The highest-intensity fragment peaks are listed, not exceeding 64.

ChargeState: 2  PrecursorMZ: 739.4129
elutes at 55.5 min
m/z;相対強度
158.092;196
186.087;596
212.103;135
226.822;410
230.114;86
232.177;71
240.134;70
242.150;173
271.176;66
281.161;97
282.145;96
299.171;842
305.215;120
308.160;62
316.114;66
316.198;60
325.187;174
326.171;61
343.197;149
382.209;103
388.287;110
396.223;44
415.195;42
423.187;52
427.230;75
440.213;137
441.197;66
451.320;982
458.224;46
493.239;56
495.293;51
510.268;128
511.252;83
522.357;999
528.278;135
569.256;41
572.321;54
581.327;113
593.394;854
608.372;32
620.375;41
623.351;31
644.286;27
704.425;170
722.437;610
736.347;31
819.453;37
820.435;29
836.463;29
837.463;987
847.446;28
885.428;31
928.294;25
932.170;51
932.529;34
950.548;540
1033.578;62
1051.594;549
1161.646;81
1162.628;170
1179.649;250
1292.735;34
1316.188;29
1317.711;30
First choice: NAIQTLDEAAK[+304.2071]
Confidence: 0.99
Molecular formula: C57[13C]7H109N15[15N]2O22
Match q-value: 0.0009
Taxon: Bdellovibrio bacteriovorus
Precursor neutral mass: 1476.811 Da
Peak annotations:
- 158.092: a2
- 186.087: b2
- 212.103: QT-H2O internal
- 230.114: QT internal
- 242.150: IQ internal
- 271.176: a3
- 281.161: b3-H2O
- 282.145: b3-NH3
- 299.171: b3
- 305.215: tag ion
- 316.114: DEA internal
- 325.187: IQT-H2O internal
- 343.197: IQT internal
- 427.230: b4
- 451.320: y1
- 458.224: QTLD internal
- 510.268: b5-H2O
- 511.252: b5-NH3
- 522.357: y2
- 528.278: b5
- 581.327: y8-H2O²⁺
- 593.394: y3
- 623.351: b6-H2O
- 704.425: y4-H2O
- 722.437: y4
- 819.453: y5-H2O
- 820.435: y5-NH3
- 837.463: y5
- 885.428: b8
- 932.529: y6-H2O
- 950.548: y6
- 1033.578: y7-H2O
- 1051.594: y7
- 1161.646: y8-H2O
- 1162.628: y8-NH3
- 1179.649: y8
- 1292.735: y9

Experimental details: Proteolytic enzyme: trypsin. Acquisition instrument: Orbitrap Fusion Lumos.